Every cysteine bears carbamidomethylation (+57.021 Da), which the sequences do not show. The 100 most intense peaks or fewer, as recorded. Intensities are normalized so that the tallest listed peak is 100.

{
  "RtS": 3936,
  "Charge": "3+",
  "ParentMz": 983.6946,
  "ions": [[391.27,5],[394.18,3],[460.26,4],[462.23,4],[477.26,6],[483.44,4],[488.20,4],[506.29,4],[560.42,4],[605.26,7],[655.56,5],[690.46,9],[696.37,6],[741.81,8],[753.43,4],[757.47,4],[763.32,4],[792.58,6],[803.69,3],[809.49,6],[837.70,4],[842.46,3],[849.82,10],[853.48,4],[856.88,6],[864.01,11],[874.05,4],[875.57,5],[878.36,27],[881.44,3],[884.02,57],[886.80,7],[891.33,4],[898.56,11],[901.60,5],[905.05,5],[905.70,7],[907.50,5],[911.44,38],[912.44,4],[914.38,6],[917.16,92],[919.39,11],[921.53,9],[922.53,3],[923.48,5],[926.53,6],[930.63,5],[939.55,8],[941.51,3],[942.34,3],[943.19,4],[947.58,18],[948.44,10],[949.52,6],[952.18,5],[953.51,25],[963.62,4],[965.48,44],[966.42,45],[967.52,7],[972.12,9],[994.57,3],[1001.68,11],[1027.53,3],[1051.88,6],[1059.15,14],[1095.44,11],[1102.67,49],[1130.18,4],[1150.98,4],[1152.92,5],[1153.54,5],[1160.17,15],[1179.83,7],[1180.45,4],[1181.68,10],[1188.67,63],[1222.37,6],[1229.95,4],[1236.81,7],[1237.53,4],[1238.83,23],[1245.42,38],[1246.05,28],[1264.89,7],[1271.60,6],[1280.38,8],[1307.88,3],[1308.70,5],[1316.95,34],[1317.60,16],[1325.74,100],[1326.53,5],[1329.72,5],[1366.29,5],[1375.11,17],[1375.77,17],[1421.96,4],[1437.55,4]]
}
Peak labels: 391.27 y3, 506.29 y4, 965.48 y7, 741.81 y12^2, 864.01 y14^2, 921.53 y15^2, 1001.68 y16^2, 1059.15 y17^2, 1102.67 y18^2, 1160.17 y19^2, 1188.67 y20^2, 1245.42 y21^2, 1325.74 y22^2, 884.02 y22^3, 1375.11 y23^2, 917.16 y23^3, 460.26 b4, 488.20 y4-18
Matches:
1. SLVCNGDSDCDEDSADEDRCE[+14.0157]DSER - 0.65
2. SLVCNGDSDCDEDSADEDR[+14.0157]CEDSER - 0.05
Observed mass: 2948.062 Da

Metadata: Source organism: Homo sapiens. Experimental condition: material: carotid atherosclerotic plaque tissue; clinical group: carotid atherosclerosis; method: SDS-PAGE in-gel tryptic digest, label-free LC-MS/MS; fraction: gel band 5. Proteolysis was carried out with trypsin. The data were collected using CID fragmentation. Fragment m/z values are accurate only to about 0.5.